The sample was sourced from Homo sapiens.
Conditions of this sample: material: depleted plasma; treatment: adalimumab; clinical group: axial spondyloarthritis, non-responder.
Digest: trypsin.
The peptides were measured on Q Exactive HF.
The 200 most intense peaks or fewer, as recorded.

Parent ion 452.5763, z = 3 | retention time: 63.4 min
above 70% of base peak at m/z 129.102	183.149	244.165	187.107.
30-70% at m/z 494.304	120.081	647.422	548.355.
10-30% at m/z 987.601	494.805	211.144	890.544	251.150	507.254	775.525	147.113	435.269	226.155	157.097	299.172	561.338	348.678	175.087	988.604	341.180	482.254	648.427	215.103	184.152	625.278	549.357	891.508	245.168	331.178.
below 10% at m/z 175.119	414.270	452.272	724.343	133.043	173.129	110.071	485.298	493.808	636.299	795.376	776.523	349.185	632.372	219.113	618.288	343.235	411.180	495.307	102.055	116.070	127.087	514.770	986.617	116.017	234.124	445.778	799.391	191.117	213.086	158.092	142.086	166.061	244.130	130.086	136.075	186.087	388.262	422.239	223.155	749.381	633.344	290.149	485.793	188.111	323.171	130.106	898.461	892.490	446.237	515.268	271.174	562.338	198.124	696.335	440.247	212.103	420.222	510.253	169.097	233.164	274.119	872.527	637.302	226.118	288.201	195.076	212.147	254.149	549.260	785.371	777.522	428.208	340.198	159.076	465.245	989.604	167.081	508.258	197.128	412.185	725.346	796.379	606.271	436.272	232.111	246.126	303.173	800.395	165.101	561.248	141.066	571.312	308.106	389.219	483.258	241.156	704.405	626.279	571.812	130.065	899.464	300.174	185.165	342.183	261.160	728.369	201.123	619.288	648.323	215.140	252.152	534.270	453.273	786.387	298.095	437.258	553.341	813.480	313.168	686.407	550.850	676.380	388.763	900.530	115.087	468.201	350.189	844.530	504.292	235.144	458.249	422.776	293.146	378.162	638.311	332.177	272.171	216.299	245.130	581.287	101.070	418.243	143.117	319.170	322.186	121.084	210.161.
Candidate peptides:
1) DVLHC(cam)VAFAVPK (prob. 99%)
Formula: C62H98N16O16S; Precursor error: +0.2 ppm; Explained intensity: 35%; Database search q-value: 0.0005; Precursor neutral mass: 1354.707 Da; Cleavage: one end was not made by the enzyme
Ions assigned: 110.071 = Imm-H | 120.081 = Imm-F | 121.084 = Imm-F M+1 | 129.102 = y1-H2O | 130.086 = y1-NH3 | 130.106 = y1-H2O M+1 | 133.043 = Imm-C(cam) | 147.113 = y1 | 187.107 = a2 | 188.111 = a2 M+1 | 215.103 = b2 | 226.155 = y2-H2O | 244.165 = y2 | 245.168 = y2 M+1 | 290.149 = int AFA | 343.235 = y3 | 389.219 = int VAFA | 411.180 = int LHC(cam) | 412.185 = int LHC(cam) M+1 | 414.270 = y4 | 446.237 = y8²⁺ | 465.245 = b4 | 468.201 = int HC(cam)VA | 510.253 = int VLHC(cam) | 514.770 = y9²⁺ | 515.268 = y9²⁺ M+1 | 561.338 = y5 | 562.338 = y5 M+1 | 571.312 = y10²⁺ | 571.812 = y10²⁺ M+1 | 625.278 = b5 | 626.279 = b5 M+1 | 632.372 = y6 | 724.343 = b6 | 725.346 = b6 M+1 | 795.376 = b7 | 796.379 = b7 M+1